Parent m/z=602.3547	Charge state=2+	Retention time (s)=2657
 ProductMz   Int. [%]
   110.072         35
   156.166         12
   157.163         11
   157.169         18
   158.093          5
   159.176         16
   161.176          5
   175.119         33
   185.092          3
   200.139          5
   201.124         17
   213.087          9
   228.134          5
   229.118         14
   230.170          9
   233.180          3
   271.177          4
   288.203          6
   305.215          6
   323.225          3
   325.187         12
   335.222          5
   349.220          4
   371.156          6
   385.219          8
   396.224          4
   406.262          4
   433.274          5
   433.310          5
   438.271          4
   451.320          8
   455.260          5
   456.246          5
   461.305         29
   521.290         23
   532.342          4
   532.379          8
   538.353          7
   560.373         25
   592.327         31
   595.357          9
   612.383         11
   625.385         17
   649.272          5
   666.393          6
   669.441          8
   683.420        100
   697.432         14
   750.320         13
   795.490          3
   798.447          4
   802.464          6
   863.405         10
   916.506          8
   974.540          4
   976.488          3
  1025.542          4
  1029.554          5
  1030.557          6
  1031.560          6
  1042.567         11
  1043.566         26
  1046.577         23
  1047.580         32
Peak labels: y1 (175.119), y2 (288.203), y5 (612.383), y6 (683.420), y7 (798.447), b1 (406.262), b2 (521.290), b3 (592.327), b5 (802.464), b6 (916.506), y1-NH3 (158.093), y2-NH3 (271.177), y3-NH3 (385.219), y5-NH3 (595.357), y6-NH3 (666.393), int. PLN (325.187), int. APLN (396.224), int. PLNI (438.271), whole tag (305.215)
Ranked matches: {"(tmtpro)-TDAPLNIR": 0.99}
Mods: a TMTpro tag on the N-terminus
Elemental formula: C46[13C]7H91N13[15N]2O16
Error: +0.4 ppm
Bond coverage: 6 of 7
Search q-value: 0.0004
Observed mass: 1202.695 Da
Order not fixed by the main ion series: P4-L5

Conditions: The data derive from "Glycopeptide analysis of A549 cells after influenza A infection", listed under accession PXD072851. Sample details: organism: Homo sapiens; influenza A virus; strain: A549; material: cells; fraction: F13. The digesting enzyme was trypsin. The peptide ions were fragmented by HCD.